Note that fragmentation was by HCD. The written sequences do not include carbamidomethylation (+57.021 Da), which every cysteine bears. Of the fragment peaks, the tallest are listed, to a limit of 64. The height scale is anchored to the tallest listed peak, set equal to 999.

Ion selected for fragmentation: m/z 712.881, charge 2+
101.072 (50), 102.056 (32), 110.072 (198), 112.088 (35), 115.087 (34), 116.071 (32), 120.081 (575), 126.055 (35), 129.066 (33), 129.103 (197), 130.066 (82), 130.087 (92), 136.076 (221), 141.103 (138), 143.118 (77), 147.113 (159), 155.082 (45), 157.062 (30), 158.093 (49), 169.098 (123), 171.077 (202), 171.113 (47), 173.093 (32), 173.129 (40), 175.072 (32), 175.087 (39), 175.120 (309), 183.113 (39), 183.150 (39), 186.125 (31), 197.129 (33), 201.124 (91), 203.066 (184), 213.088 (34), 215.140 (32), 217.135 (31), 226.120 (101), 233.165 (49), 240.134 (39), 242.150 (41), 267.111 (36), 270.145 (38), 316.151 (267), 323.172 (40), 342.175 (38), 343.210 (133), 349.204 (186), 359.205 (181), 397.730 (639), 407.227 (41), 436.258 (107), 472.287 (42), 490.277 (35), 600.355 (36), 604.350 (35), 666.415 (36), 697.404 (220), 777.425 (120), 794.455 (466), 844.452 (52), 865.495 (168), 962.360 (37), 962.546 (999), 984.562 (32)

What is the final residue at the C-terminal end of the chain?
R = arginine.

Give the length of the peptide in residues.
A total of 13 residues.

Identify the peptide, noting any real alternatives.
SDLFPAPPQIPSR (very strong)

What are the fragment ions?
101.072 = imm Q, 112.088 = imm R-NH3, 120.081 = imm F, 141.103 = int. PA-CO, 158.093 = y1-NH3, 169.098 = int. PA, 175.072 = a2, 175.120 = y1, 203.066 = b2, 226.120 = int. PQ, 242.150 = int. QI, 316.151 = b3, 323.172 = int. PPQ, 342.175 = y3-NH3, 349.204 = y6++, 359.205 = y3, 397.730 = y7++, 436.258 = int. PPQI, 472.287 = y4, 600.355 = y5, 604.350 = int. PAPPQI, 697.404 = y6, 777.425 = y7-NH3, 794.455 = y7, 865.495 = y8, 962.546 = y9